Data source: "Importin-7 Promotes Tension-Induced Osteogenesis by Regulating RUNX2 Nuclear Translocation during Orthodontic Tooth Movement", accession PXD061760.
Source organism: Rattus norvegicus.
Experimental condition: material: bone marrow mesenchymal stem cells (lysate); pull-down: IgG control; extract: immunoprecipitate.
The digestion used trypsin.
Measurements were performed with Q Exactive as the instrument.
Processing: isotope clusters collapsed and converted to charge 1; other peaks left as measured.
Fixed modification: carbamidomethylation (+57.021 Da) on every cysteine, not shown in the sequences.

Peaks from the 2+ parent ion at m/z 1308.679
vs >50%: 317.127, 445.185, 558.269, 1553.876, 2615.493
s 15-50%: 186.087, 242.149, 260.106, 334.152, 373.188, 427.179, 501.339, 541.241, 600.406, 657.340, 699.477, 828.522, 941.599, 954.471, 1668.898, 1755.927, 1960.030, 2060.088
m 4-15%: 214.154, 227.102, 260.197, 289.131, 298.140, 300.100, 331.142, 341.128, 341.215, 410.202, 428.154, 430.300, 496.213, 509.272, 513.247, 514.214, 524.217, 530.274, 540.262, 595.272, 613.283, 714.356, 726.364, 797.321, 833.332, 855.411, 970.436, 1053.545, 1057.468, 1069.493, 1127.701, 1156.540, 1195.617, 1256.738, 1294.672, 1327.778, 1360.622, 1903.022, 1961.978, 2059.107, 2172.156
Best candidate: NAMQIVGFSDPEAESVLEVVAAVLK (99%)
Modified residues: none | Molecular formula: C116H190N28O38S | Theoretical neutral mass: 2615.3517 Da | Intensity explained: 74% | Backbone bonds with an ion: 19 of 24 | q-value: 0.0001 | Source protein: Unconventional myosin-Ib (Myo1b, Q05096) | Position in protein: 256-280 | Protein's organism: Rattus norvegicus
What each peak is: b2+ = 186.087 | QI-CO internal = 214.154 | PE internal = 227.102 | QI internal = 242.149 | MQ internal = 260.106 | y2+ = 260.197 | a3+ = 289.131 | PEA internal = 298.140 | b3-NH3+ = 300.100 | b3+ = 317.127 | AMQ internal = 331.142 | QIV internal = 341.215 | MQI internal = 373.188 | b4-H2O+ = 427.179 | b4-NH3+ = 428.154 | y4+ = 430.300 | b4+ = 445.185 | y5+ = 501.339 | PEAES internal = 514.214 | a5+ = 530.274 | b5-H2O+ = 540.262 | b5-NH3+ = 541.241 | b5+ = 558.269 | y6+ = 600.406 | PEAESV internal = 613.283 | b6+ = 657.340 | y7+ = 699.477 | b7+ = 714.356 | y8+ = 828.522 | y9+ = 941.599 | y11+ = 1127.701 | y12+ = 1256.738 | y13+ = 1327.778 | b13+ = 1360.622 | y15+ = 1553.876 | y16+ = 1668.898 | y17+ = 1755.927 | y18+ = 1903.022 | y19+ = 1960.030 | y20+ = 2059.107 | y21+ = 2172.156